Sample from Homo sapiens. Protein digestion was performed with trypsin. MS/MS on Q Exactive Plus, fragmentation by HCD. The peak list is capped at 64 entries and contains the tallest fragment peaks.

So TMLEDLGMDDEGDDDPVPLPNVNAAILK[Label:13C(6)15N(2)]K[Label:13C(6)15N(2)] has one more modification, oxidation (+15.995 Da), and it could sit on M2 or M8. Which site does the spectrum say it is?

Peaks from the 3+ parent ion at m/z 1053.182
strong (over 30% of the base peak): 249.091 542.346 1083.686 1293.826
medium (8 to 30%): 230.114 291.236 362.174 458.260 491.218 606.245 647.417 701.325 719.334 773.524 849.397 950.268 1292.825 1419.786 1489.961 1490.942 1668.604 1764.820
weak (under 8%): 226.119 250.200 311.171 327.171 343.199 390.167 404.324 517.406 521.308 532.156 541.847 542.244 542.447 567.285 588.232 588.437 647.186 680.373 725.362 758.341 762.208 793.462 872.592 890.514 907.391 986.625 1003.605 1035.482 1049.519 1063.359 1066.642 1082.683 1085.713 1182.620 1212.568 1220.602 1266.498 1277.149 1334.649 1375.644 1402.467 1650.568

Supporting ion data: b2 at 249.091, b3 at 362.174 and b5 at 606.245. Fit: M2, not M8. The peptide is TM[Oxidation]LEDLGMDDEGDDDPVPLPNVNAAILK[Label:13C(6)15N(2)]K[Label:13C(6)15N(2)]; the site is M2.

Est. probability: 0.99
Fragment ions: 291.24 (y2), 404.32 (y3), 517.41 (y4), 588.44 (y5), 773.52 (y7), 872.59 (y8), 986.63 (y9), 1083.69 (y10), 542.35 (y10(2+)), 1293.83 (y12), 647.42 (y12(2+)), 1489.96 (y14), 249.09 (b2), 362.17 (b3), 491.22 (b4), 606.25 (b5), 719.33 (b6), 907.39 (b8), 1266.50 (b11), 1668.60 (b15), 542.24 (b5-CH4SO), 588.23 (b5-H2O), 701.33 (b6-H2O), 758.34 (b7-H2O), 1650.57 (b15-H2O), 250.20 (LK[Label:13C(6)15N(2)] internal), 311.17 (PNV internal), 521.31 (PLPNV internal)